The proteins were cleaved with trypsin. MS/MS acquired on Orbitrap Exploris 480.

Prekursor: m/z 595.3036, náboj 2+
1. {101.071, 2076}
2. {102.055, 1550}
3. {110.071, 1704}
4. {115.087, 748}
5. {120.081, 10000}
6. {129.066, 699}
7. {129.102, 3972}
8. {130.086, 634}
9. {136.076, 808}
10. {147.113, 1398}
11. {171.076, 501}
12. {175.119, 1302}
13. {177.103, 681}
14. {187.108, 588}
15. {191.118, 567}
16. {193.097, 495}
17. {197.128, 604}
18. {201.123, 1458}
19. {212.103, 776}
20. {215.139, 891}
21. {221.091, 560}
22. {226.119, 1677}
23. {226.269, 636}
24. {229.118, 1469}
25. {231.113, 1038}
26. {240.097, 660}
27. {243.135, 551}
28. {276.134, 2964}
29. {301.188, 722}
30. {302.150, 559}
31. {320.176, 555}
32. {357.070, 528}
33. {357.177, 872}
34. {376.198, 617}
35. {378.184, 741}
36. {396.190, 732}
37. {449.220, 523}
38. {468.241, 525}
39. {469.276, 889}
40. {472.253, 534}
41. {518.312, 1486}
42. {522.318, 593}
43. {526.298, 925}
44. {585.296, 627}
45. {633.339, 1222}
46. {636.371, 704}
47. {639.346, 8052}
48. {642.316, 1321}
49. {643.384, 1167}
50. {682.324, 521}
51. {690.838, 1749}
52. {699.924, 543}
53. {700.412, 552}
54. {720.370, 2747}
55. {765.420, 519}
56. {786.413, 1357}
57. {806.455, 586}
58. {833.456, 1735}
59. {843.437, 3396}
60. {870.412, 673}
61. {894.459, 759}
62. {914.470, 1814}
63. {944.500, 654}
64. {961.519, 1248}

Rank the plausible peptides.
AGFAGFP(ox)GPAGPK
Confidence in the match: 90%

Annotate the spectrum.
101.071,a2
120.081,Imm-F
129.066,b2
129.102,y1-H2O
130.086,y1-NH3
147.113,y1
171.076,int(P(ox)G)
226.119,int(GPA)
276.134,b3
301.188,y3
320.176,y7++
396.190,int(P(ox)GPAG)
469.276,y5
526.298,y6
639.346,y7
786.413,y8
843.437,y9
914.470,y10

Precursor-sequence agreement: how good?
Since the calculated m/z is 595.3037, the error works out to -0.1 ppm.